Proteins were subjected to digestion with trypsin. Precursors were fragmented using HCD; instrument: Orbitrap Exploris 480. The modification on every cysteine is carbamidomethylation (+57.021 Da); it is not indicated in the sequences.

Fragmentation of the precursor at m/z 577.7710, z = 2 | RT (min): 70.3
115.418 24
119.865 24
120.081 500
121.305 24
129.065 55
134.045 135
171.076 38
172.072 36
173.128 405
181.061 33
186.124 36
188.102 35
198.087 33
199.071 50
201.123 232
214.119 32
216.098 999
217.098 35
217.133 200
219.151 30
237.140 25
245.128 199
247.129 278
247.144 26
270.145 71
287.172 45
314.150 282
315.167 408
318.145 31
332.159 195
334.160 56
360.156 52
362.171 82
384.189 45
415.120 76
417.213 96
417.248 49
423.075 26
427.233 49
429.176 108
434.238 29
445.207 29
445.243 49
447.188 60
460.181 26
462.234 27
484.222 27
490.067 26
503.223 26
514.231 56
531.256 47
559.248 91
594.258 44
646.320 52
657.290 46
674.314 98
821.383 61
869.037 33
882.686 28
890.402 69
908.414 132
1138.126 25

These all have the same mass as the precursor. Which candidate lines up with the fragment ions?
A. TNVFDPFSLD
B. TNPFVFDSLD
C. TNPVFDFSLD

It's A: TNVFDPFSLD. Matched b and y ions stand at 9 for A, 6 for B and 7 for C.

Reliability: high, 99%
Marked peaks:
* 120.081 = imm(F)
* 134.045 = y1
* 173.128 = internal-SL-28
* 186.124 = internal-NV-28
* 188.102 = a2
* 198.087 = b2-18
* 199.071 = b2-17
* 201.123 = internal-SL
* 214.119 = internal-NV
* 216.098 = b2
* 217.133 = internal-PF-28
* 219.151 = internal-VF-28
* 245.128 = internal-PF
* 247.129 = y2
* 247.144 = internal-VF
* 287.172 = a3
* 314.150 = internal-PFS-18
* 315.167 = b3
* 332.159 = internal-PFS
* 334.160 = y3
* 360.156 = internal-FDP
* 362.171 = internal-VFD
* 434.238 = a4
* 445.207 = b4-17
* 445.243 = internal-PFSL
* 447.188 = internal-DPFS
* 462.234 = b4
* 559.248 = b5-18
* 646.320 = a6
* 657.290 = b6-17
* 674.314 = b6
* 821.383 = b7
* 890.402 = b8-18
* 908.414 = b8